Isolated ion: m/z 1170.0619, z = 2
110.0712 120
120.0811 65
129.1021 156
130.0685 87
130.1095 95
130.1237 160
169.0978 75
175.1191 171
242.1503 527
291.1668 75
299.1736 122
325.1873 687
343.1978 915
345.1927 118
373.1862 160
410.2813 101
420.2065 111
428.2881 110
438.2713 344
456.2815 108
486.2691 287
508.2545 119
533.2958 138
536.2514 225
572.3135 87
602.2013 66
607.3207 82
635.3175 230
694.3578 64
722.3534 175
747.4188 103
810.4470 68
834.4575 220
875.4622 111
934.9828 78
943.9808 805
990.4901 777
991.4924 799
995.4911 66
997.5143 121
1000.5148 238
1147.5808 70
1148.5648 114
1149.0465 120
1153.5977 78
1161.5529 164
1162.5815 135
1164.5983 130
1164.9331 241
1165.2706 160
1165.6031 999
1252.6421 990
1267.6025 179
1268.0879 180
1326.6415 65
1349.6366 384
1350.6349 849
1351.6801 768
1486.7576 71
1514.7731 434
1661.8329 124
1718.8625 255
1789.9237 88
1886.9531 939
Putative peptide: TRIDFIEDPCPFSIQSWER (prob. 60%)
Assignments: 991.4924: b8 isotope | 990.4901: b8 | 1349.6366: y11 | 486.2691: b4 | 175.1191: y1 | 1161.5529: precursor-NH3++ | 875.4622: b7 | 120.0811: imm F

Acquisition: The sample comes from Akkermansia muciniphila ATCC BAA-835. Recorded for this sample: strain: MucT (ATCC BAA-835); material: cells; medium: basal medium; treatment: vehicle control; time: 21 h. The proteins underwent trypsin digestion. How were the spectra acquired? On Orbitrap Exploris 480, using HCD.